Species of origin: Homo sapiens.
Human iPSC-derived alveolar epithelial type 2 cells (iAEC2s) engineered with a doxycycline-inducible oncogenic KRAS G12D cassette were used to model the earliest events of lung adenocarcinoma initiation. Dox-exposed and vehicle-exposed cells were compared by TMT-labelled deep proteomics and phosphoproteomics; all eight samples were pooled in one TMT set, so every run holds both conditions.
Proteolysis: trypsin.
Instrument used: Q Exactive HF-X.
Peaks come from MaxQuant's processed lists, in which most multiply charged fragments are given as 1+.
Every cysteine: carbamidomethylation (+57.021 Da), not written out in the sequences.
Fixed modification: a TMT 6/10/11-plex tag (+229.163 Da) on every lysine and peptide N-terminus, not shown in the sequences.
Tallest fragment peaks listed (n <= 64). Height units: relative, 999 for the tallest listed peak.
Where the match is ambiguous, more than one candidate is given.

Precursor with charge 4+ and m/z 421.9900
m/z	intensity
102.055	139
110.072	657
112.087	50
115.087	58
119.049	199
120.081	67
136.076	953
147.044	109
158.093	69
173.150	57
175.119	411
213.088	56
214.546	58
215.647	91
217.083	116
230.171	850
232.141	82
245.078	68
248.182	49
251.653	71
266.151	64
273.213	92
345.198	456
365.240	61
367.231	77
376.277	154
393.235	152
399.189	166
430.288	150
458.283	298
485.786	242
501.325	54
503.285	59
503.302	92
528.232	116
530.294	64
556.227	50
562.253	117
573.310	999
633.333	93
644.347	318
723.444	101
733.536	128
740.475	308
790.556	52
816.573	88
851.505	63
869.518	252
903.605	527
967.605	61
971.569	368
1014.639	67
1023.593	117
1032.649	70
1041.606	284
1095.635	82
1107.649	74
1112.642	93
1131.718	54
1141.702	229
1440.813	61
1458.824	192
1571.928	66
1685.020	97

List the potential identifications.
* DIDAATEAKHR, probability 0.99

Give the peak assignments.
m/z 102.055: Imm-E
m/z 110.072: Imm-H
m/z 112.087: Imm-R-NH3
m/z 158.093: y1-NH3
m/z 175.119: y1
m/z 230.171: cleaved tag
m/z 345.198: b1
m/z 430.288: a2
m/z 458.283: b2
m/z 485.786: y6 2+
m/z 573.310: b3
m/z 644.347: b4
m/z 723.444: y4-NH3
m/z 740.475: y4
m/z 851.505: y5-H2O
m/z 869.518: y5
m/z 1023.593: y7-H2O
m/z 1041.606: y7
m/z 1112.642: y8